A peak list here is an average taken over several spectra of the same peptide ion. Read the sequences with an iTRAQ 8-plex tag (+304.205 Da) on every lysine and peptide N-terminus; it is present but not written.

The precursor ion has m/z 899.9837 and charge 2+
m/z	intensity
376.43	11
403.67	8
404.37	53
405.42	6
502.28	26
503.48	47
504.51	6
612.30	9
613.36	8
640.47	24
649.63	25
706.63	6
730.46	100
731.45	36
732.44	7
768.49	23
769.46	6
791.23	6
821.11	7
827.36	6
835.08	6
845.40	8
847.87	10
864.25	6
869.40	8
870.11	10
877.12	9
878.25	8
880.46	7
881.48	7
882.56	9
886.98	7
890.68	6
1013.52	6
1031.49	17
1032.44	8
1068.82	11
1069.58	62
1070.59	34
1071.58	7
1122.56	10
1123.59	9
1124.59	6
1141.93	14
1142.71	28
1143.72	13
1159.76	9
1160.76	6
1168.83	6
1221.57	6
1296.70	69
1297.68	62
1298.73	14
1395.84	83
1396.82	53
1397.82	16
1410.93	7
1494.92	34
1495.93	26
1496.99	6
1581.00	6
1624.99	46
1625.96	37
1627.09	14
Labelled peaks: 730.46 is y6, 1395.84 is y12, 1296.70 is y11, 1069.58 is b7, 1396.82 is y12 isotope, 404.37 is b1, 503.48 is b2, 1624.99 is b12, 1625.96 is b12 isotope, 731.45 is y6 isotope, 1070.59 is b7 isotope, 502.28 is y4, 649.63 is b9++, 640.47 is b3, 768.49 is b4, 1031.49 is y9, 376.43 is a1, 1159.76 is y10, 1032.44 is y9 isotope, 845.40 is y7, 880.46 is b5-NH3, 1410.93 is b10, 1168.83 is b8, 405.42 is b1 isotope, 1013.52 is y9-H2O, 769.46 is b4 isotope, 504.51 is b2 isotope, 1160.76 is y10 isotope, 827.36 is y7-H2O
Peptide call: VVHQEGDVEIVDR
Confidence in the match: secure, 99%
PTMs: only the fixed ones; Calculated monoisotopic mass: 1797.9528 Da; Cleavages seen: 10 of 12; Residues whose order the peaks leave open: E5-G6, V11-D12

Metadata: The biological material was derived from Arabidopsis thaliana. Fragmentation technique: CID. Fragments were measured at unit resolution, so match them within 0.5 m/z.